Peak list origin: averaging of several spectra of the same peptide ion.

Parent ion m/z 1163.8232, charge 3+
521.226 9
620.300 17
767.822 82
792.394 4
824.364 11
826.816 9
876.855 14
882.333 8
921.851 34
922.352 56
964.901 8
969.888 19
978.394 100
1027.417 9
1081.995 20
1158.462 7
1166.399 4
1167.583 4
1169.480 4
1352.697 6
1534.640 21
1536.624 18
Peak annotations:
* 521.226 = y4+
* 620.300 = y5+
* 1534.640 = y13+
* 767.822 = y13++
* 824.364 = y14++
* 921.851 = b16++
* 978.394 = b17++
* 969.888 = b17-NH3++
* 922.352 = b16++ isotope
Assignment: SPHSTPNC[Carbamidomethyl]LEDDTEC[Carbamidomethyl]VIPENDC[Carbamidomethyl]EGIVDC[Carbamidomethyl]VK, 60%

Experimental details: Taxonomy: Zea mays. Frag. method: CID.